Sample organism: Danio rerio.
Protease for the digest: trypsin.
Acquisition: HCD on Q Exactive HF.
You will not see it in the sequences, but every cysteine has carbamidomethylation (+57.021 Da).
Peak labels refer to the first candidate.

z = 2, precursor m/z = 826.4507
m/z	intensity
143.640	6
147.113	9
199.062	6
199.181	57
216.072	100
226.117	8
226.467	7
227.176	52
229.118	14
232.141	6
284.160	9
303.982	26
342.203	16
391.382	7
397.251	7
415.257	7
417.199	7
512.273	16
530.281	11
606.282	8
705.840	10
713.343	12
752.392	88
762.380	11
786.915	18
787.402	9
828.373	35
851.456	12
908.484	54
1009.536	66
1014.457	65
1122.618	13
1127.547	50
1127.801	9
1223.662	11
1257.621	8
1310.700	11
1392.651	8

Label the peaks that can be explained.
mz,ion
147.113,y1
229.118,b2
342.203,b3
397.251,y3
415.257,internal ISTL
417.199,internal DIST
512.273,b5-18
530.281,b5
752.392,y6
851.456,y7
908.484,y8
1009.536,y9
1122.618,y10
1223.662,y11
1310.700,y12

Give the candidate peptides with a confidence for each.
- LDISTLTGVPEEHIK	almost certain, 99%

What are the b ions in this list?
b2, b3 and b5.

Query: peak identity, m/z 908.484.
It is y8 at m/z 908.484: the last 8 residues (GVPEEHIK), charge 1+.

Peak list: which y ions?
y1, y3, y6, y7, y8, y9, y10, y11 and y12.